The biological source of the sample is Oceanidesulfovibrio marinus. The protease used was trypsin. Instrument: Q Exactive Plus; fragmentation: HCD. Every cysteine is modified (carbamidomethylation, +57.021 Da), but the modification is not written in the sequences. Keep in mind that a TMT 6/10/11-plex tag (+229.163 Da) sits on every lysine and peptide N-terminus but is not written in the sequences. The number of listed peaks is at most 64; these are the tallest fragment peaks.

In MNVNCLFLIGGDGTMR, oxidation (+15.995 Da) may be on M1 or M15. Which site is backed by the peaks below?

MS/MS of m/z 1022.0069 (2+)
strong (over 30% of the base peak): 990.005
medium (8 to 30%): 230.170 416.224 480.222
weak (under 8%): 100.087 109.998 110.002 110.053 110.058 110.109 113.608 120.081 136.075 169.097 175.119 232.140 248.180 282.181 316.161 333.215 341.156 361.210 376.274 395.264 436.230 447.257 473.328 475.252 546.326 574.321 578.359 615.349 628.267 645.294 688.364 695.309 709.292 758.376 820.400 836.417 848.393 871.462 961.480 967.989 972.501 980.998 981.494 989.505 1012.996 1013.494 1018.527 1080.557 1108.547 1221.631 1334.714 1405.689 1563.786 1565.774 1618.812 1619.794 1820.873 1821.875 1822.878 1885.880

Agreement with b1 at 361.210, b2 at 475.252 and y4 at 480.222 is found for M15 but not for M1. site: M15 | peptide: MNVNCLFLIGGDGTM[Oxidation]R.

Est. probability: 0.99
Peak annotations: imm F (120.081) | y1 (175.119) | tag ion (230.170) | a1 (333.215) | b1 (361.210) | y4-CH4SO (416.224) | a2 (447.257) | b2 (475.252) | y4 (480.222) | a3 (546.326) | b3 (574.321) | y7-CH4SO (645.294) | b4 (688.364) | y7 (709.292) | y8-CH4SO (758.376) | a5 (820.400) | b5 (848.393) | y9-CH4SO (871.462) | b6 (961.480) | precursor-CH4SO(2+) (990.005) | precursor-H2O(2+) (1012.996) | precursor-NH3(2+) (1013.494) | y10-CH4SO (1018.527) | a7 (1080.557) | b7 (1108.547) | b8 (1221.631) | b9 (1334.714) | y13-CH4SO (1405.689) | b12 (1563.786)